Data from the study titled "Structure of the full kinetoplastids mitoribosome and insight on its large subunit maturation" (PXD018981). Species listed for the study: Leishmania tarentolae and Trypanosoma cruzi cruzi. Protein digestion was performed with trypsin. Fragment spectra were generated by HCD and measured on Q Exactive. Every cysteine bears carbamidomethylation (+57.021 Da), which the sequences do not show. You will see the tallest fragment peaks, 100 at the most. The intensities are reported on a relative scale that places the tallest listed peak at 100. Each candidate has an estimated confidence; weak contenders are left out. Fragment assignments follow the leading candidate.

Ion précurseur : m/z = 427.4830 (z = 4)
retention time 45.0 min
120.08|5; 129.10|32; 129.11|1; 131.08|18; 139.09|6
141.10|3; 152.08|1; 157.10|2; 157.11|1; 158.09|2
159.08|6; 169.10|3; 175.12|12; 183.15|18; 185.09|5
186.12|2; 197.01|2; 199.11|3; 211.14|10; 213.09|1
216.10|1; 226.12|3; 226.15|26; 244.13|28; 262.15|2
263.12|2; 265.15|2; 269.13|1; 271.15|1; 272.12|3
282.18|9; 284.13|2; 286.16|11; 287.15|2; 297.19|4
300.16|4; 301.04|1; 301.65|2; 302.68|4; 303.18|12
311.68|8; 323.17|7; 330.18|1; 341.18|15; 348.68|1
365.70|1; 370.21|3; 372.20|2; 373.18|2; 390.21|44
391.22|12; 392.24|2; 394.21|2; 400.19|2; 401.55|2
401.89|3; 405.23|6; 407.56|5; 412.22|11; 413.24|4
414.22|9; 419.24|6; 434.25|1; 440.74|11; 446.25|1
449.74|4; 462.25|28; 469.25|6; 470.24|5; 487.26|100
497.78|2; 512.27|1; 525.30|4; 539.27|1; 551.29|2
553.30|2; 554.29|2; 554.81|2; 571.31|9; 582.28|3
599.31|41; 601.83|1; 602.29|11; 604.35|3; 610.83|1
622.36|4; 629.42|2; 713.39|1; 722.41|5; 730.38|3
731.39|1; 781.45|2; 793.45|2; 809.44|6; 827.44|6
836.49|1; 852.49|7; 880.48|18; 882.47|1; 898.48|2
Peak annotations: 120.08 imm F | 129.11 imm R | 131.08 a2 | 141.10 internal AP-CO | 157.10 internal PS-CO | 157.11 y1-H2O | 158.09 y1-NH3 | 159.08 b2 | 169.10 internal AP | 175.12 y1 | 183.15 internal PL-CO | 185.09 internal PS | 211.14 internal PL | 213.09 internal DP | 216.10 internal SQ | 226.15 internal PK | 244.13 y4 2+ | 282.18 internal PLA | 297.19 internal APK | 300.16 b5 2+ | 301.65 y5 2+ | 303.18 y2 | 341.18 internal PKD | 348.68 b6 2+ | 365.70 y6 2+ | 370.21 y10 3+ | 372.20 y3-H2O | 373.18 y3-NH3 | 390.21 y3 | 405.23 b7 2+ | 407.56 b11 3+ | 412.22 internal APKD | 414.22 y7 2+ | 419.24 internal HPLA | 434.25 a4 | 440.74 b8 2+ | 449.74 y8 2+ | 462.25 b4 | 469.25 y4-H2O | 470.24 y4-NH3 | 487.26 y4 | 512.27 internal AFRH | 554.81 y10 2+ | 571.31 a5 | 582.28 b5-NH3 | 599.31 b5 | 601.83 b11-H2O 2+ | 602.29 y5 | 610.83 b11 2+ | 622.36 internal PLAPKD | 730.38 y6 | 781.45 a7 | 809.44 b7 | 827.44 y7 | 852.49 a8 | 880.48 b8 | 898.48 y8
Interpretation: SAFRHPLAPKDPSQR
Certainty: 0.99
Calculated mass: 1705.9012 Da; Precursor error: +1.0 ppm; Bond coverage: 12 of 14; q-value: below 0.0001; Stretches of unproven order: S1-A2, F3-R4